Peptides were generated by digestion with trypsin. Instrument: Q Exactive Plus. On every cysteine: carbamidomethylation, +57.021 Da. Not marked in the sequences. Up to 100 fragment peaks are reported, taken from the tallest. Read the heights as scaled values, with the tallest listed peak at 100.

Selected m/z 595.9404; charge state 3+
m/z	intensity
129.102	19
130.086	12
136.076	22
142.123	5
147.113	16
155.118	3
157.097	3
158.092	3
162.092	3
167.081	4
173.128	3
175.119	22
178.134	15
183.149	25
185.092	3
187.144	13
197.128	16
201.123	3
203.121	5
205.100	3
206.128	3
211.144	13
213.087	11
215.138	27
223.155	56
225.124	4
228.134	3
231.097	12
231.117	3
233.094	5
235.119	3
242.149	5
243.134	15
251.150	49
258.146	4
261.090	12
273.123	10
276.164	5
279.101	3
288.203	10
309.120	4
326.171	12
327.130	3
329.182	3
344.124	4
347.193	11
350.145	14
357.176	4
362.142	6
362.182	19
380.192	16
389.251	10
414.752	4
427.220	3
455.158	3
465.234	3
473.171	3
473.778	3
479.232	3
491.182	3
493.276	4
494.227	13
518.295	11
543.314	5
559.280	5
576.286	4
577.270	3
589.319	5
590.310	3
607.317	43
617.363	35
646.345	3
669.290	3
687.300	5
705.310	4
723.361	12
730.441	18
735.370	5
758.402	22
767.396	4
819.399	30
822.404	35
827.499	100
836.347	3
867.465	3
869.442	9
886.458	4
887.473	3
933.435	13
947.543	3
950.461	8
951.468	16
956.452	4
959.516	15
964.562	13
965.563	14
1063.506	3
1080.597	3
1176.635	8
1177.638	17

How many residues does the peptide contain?
Length: 15 residues.

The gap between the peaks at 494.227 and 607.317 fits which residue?
The observed gap, 113.090, agrees with the residue mass of leucine or isoleucine (L/I), 113.084.

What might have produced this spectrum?
  LTEMETMQSQLM[+15.9949]AEK | 99%

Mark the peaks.
y1-18 129.102 | y1-17 130.086 | y1 147.113 | a2 187.144 | b2-18 197.128 | b2 215.138 | y2-18 258.146 | b3-18 326.171 | y3-18 329.182 | y3 347.193 | int. TEME 491.182 | y4 494.227 | y5-64 543.314 | y5 607.317 | b6-18 687.300 | b6 705.310 | y6 735.370 | y7-64 758.402 | y7 822.404 | b7 836.347 | y8-64 886.458 | y8-17 933.435 | y8 950.461 | y9-18 1063.506
Another precursor seems to contribute: HLEINPDHPIVETLR/3 at m/z 594.99, with y1 175.119 | b2 251.150 | y2 288.203 | b3 380.192 | y3 389.251 | b4 493.276 | y4 518.295 | y5 617.363 | y6 730.441 | b7 819.399 | y7 827.499 | b8 956.452 | y8 964.562 | y10 1176.635